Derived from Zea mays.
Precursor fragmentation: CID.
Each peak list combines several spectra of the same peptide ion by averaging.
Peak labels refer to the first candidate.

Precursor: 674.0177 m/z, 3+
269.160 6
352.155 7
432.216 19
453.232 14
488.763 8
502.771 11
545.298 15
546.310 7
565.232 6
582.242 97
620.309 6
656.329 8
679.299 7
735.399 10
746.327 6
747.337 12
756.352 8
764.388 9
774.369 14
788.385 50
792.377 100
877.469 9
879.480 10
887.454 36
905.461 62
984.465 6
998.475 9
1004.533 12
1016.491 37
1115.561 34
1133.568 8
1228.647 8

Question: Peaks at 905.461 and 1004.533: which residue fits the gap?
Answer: The difference is 99.072, which corresponds to valine (V), residue mass 99.068.

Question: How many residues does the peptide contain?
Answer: 17 residues in total.

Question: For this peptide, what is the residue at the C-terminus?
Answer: Leucine or isoleucine, i.e. L/I.

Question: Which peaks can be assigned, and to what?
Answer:
- 269.160: y2+
- 432.216: y3+
- 545.298: y4+
- 788.385: y6+
- 887.454: y7+
- 1016.491: y8+
- 1115.561: y9+
- 1228.647: y10+
- 352.155: b3+
- 582.242: b5+
- 679.299: b6+
- 792.377: b7+
- 905.461: b8+
- 453.232: b8++
- 1004.533: b9+
- 502.771: b9++
- 1133.568: b10+
- 656.329: y5-NH3+
- 998.475: y8-H2O+
- 774.369: b7-H2O+
- 764.388: a7+
- 877.469: a8+
- 546.310: y4+ 13C

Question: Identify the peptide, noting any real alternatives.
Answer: HDVTEPLLVEVDQIYHL
Posterior probability: 99%

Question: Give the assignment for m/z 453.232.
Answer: It is b8++ at m/z 453.232: the first 8 residues (HDVTEPLL), charge 2+.

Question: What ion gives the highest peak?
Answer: The m/z 792.377 peak is b7+, meaning the first 7 residues (HDVTEPL), charge 1+.